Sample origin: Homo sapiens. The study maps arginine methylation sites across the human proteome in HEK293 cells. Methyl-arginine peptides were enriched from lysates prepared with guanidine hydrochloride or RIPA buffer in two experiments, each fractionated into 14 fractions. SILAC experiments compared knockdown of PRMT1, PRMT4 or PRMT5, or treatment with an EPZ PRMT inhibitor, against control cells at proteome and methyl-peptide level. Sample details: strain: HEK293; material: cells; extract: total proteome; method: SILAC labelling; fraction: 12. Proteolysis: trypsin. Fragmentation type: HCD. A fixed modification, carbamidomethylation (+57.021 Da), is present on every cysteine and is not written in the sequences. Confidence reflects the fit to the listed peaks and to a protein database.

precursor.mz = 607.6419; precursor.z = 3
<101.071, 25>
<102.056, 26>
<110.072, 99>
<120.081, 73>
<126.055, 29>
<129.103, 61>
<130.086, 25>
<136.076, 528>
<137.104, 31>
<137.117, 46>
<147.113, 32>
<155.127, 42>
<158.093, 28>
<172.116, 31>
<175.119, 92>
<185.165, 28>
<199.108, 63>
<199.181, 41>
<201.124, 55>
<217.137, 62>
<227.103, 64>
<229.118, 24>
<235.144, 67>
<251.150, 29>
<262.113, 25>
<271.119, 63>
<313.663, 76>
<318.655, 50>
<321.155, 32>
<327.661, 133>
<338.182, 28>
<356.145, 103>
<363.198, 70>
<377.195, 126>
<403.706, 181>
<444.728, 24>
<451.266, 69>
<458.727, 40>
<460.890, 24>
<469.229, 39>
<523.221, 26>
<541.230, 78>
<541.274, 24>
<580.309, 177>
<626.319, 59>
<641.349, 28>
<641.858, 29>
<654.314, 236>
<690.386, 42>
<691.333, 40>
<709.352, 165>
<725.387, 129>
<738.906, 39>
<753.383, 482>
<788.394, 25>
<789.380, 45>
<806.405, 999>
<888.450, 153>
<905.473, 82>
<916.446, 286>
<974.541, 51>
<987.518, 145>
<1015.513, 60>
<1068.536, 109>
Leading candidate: RHCSLVYVPEEIYR
P(correct): 99%
Mass error: -0.0 ppm
Cleavages seen: 10 of 13
Organism: Homo sapiens
Neutral mass: 1819.904 Da
Order taken from the database: R1-S4
Annotated peaks:
102.056  Imm-E
110.072  Imm-H
136.076  Imm-Y
158.093  y1-NH3
175.119  y1
199.108  internal-PE-CO
201.124  internal-SL
227.103  internal-PE
262.113  b4-H2O++
271.119  b4++
318.655  b5-H2O++
321.155  y2-NH3
327.661  b5++
338.182  y2
356.145  internal-PEE
377.195  b6++
403.706  y6++
444.728  y7-NH3++
451.266  y3
458.727  b7++
469.229  internal-PEEI
523.221  b4-H2O
541.230  b4
580.309  y4
626.319  a5
654.314  b5
709.352  y5
725.387  a6
753.383  b6
788.394  y6-H2O
789.380  y6-NH3
806.405  y6
888.450  y7-NH3
905.473  y7
916.446  b7
987.518  a8
1015.513  b8
1068.536  y8